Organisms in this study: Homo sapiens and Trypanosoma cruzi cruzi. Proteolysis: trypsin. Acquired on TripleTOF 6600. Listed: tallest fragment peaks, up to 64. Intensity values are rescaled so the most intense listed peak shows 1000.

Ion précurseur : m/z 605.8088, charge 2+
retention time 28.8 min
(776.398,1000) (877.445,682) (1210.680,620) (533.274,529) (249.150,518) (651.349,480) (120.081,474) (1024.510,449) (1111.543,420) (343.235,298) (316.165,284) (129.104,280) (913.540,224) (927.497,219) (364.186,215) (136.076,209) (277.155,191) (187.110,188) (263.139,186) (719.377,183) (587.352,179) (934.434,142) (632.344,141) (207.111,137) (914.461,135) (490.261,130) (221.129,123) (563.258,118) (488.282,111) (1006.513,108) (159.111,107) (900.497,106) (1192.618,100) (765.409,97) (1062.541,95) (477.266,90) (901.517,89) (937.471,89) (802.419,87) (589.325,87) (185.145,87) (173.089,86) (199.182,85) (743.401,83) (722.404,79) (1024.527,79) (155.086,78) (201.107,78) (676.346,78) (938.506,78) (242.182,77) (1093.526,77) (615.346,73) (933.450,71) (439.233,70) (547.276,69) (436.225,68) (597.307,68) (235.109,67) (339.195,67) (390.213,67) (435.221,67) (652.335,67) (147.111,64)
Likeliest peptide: VSFTGSVPTGMK
ID confidence: 0.99
Molecular formula: C53H87N13O17S | Precursor mass error: -2.7 ppm | Share of listed intensity explained: 47% | From protein: 4-trimethylaminobutyraldehyde dehydrogenase (ALDH9A1, P49189) | Position in protein: 228-239 | Taxon: Homo sapiens | Residues the ladder does not order: T9-M11
Assigned peaks: y1 = 147.111 | y4 = 436.225 | y5 = 533.274 | y6 = 632.344 | y7 = 719.377 | y8 = 776.398 | y9 = 877.445 | y9^2 = 439.233 | y10 = 1024.510 | y11 = 1111.543 | b2 = 187.110 | b4 = 435.221 | y1-H2O = 129.104 | y10-H2O = 1006.513 | y11-H2O = 1093.526 | y11-H2O^2 = 547.276 | b3-H2O = 316.165 | a2 = 159.111 | precursor-NH3^2 = 597.307 | int SF-CO = 207.111 | int SF = 235.109 | Imm-F = 120.081